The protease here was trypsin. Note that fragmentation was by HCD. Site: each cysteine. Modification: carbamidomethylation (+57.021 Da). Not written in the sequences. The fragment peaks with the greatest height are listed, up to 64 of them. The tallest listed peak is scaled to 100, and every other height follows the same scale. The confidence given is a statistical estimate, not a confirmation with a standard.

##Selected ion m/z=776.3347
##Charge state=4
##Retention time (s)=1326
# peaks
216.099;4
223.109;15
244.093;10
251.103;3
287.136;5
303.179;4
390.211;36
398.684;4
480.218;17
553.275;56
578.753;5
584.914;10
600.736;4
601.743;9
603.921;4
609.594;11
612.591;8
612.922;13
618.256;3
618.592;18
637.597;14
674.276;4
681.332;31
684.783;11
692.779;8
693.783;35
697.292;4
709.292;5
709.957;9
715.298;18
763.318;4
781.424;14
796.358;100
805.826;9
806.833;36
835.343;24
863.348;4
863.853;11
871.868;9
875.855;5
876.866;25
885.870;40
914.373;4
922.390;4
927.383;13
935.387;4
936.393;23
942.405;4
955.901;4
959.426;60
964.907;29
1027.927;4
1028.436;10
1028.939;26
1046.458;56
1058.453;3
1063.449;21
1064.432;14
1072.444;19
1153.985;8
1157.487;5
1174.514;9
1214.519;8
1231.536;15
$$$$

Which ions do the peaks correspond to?
y2 (303.179); y3 (390.211); y4 (553.275); y5 (681.332); y6 (796.358); y6++ (398.684); y7 (959.426); y7++ (480.218); y8 (1046.458); y9 (1174.514); y10 (1231.536); b10++ (601.743); b12++ (693.783); b14++ (806.833); b15++ (835.343); b16++ (885.870); b17++ (936.393); b18++ (964.907); b19++ (1028.939); b20++ (1072.444); b20+++ (715.298); b21++ (1153.985); y7-NH3 (942.405); y8-H2O (1028.436); y9-NH3 (1157.487); y9-H2O++ (578.753); y10-NH3 (1214.519); b12-H2O++ (684.783); b16-H2O++ (876.866); b17-H2O++ (927.383); b18-H2O++ (955.901); b20-H2O++ (1063.449); int(QS) (216.099); int(SY-CO) (223.109); int(N[Deamidated]Q) (244.093); int(SY) (251.103); int(TGQ) (287.136)

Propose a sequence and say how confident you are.
CDNCRRPGGEPSPEGTTGQSYN[Deamidated]QYSQR
ID confidence: secure, 98%
Runners-up: nothing close

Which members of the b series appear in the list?
b10, b12, b14, b15, b16, b17, b18, b19, b20 and b21.